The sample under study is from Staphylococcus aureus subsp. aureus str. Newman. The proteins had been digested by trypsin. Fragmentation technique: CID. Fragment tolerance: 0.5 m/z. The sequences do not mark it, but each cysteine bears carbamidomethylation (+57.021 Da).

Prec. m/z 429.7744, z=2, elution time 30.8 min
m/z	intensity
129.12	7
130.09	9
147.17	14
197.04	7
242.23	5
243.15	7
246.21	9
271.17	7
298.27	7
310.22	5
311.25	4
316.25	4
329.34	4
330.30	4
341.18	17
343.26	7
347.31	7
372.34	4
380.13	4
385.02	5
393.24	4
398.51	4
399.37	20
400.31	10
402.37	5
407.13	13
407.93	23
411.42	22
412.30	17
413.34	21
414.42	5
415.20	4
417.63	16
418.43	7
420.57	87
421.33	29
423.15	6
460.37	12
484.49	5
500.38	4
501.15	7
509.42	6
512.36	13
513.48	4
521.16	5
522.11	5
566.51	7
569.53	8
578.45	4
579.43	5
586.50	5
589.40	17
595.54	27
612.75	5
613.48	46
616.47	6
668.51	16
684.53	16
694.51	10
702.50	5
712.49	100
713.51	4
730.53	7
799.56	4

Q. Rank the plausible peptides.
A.
1. RIEITVK | high

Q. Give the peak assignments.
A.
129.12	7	none
130.09	9	y1-NH3
147.17	14	y1
197.04	7	none
242.23	5	a2
243.15	7	none
246.21	9	y2
271.17	7	none
298.27	7	none
310.22	5	none
311.25	4	none
316.25	4	none
329.34	4	y3-H2O
330.30	4	y3-NH3
341.18	17	none
343.26	7	none
347.31	7	y3
372.34	4	none
380.13	4	none
385.02	5	none
393.24	4	none
398.51	4	none
399.37	20	b3
400.31	10	none
402.37	5	none
407.13	13	none
407.93	23	none
411.42	22	none
412.30	17	none
413.34	21	none
414.42	5	none
415.20	4	none
417.63	16	none
418.43	7	none
420.57	87	precursor-H2O 2+
421.33	29	none
423.15	6	none
460.37	12	y4
484.49	5	none
500.38	4	none
501.15	7	none
509.42	6	none
512.36	13	b4
513.48	4	b4 M+1
521.16	5	none
522.11	5	none
566.51	7	none
569.53	8	none
578.45	4	none
579.43	5	none
586.50	5	none
589.40	17	y5
595.54	27	none
612.75	5	none
613.48	46	b5
616.47	6	none
668.51	16	none
684.53	16	a6 or y6-H2O
694.51	10	b6-H2O
702.50	5	y6
712.49	100	b6
713.51	4	b6 M+1
730.53	7	none
799.56	4	none

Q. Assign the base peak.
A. The peak at m/z 712.49 belongs to b6, i.e. the first 6 residues (RIEITV), charge 1+.

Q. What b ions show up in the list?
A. b3, b4, b5 and b6.

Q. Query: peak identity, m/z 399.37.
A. For m/z 399.37, the assignment is b3: the first 3 residues (RIE), charge 1+.